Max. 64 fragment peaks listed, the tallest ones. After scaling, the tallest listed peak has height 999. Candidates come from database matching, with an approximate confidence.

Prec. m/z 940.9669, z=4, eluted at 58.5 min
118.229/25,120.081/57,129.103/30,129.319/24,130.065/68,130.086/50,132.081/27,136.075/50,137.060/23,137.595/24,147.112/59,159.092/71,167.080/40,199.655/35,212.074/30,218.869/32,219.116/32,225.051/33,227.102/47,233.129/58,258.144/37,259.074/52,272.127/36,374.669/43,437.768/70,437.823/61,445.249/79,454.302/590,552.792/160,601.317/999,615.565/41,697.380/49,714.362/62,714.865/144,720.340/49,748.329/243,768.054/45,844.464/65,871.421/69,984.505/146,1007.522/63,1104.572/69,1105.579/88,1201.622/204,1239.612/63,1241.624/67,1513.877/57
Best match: LPYGPEVDIWSLGIMVIEM[+15.9949]VDGEPPYFNEPPLK
Confidence: tentative
Lower-ranked matches: LPYGPEVDIWSLGIM[+15.9949]VIEMVDGEPPYFNEPPLK - tentative
Protein: Serine/threonine-protein kinase PAK 4 (PAK4, O96013)
Location: 490-522
Interpreted peaks (first sequence): imm F (120.08); y1-H2O (129.10); y1-NH3 (130.09); imm Y (136.08); y1 (147.11); imm W (159.09); internal-PE (227.10); internal-SLG (258.14); y4 (454.30); y9++ (552.79); y10++ (601.32); y6 (697.38); internal-PPYFNE (748.33); y7 (844.46); b8 (871.42); b9 (984.51); y8 (1007.52); y9 (1104.57); y9 isotope (1105.58); y10 (1201.62); b11-H2O (1239.61)

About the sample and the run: Taxonomy: Homo sapiens. Proteolytic enzyme: trypsin. The technique used to fragment the peptides was HCD.